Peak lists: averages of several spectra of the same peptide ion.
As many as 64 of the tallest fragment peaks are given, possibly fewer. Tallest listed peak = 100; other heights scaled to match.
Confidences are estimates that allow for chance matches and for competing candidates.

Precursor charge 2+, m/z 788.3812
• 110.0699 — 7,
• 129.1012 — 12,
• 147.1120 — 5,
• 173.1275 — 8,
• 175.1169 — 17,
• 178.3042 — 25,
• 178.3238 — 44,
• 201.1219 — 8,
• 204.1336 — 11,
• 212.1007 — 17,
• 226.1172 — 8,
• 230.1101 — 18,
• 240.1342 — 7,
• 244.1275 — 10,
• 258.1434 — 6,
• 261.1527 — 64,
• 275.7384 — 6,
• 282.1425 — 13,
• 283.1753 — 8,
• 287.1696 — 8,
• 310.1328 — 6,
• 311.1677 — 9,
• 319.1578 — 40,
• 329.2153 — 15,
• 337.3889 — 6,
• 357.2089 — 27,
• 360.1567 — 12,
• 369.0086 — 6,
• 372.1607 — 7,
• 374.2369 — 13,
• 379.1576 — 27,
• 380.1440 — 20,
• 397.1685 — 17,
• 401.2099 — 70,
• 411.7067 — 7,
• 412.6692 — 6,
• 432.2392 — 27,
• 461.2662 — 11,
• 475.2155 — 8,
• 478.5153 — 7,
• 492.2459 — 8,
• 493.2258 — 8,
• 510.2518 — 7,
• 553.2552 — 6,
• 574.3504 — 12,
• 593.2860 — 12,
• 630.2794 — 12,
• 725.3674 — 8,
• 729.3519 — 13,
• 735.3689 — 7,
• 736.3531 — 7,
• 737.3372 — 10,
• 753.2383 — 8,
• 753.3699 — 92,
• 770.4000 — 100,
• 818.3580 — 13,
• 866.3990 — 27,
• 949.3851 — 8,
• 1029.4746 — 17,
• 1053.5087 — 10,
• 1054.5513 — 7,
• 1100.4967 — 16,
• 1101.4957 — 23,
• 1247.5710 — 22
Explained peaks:
- y1 +R, 175.1169
- y3 +PE, 401.2099
- y5 +ND, 630.2794
- y6 +V, 729.3519
- y7 +H, 866.3990
- y8 +Y, 1029.4746
- y9 +A, 1100.4967
- y10 +F, 1247.5710
- b3 +GAT, 230.1101
- b3-H2O, 212.1007
- b4-H2O, 311.1677
- int(AYH), 372.1607
- imm H, 110.0699
Best match: GATVFAYHVNDPER
Probability correct: 99%
Mods: none; Elemental formula: C70H102N20O22; Calculated monoisotopic mass: 1574.7478 Da; Cleavages seen: 9 of 13; Protein: Glucose-1-phosphate thymidylyltransferase 1 (rfbA, P37744); Position in protein: 132-145; Species: Escherichia coli; Order taken from the database: G1-T3, N10-D11, P12-E13

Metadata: In terms of species, the sample is from Escherichia coli. For these spectra the fragmentation method was HCD.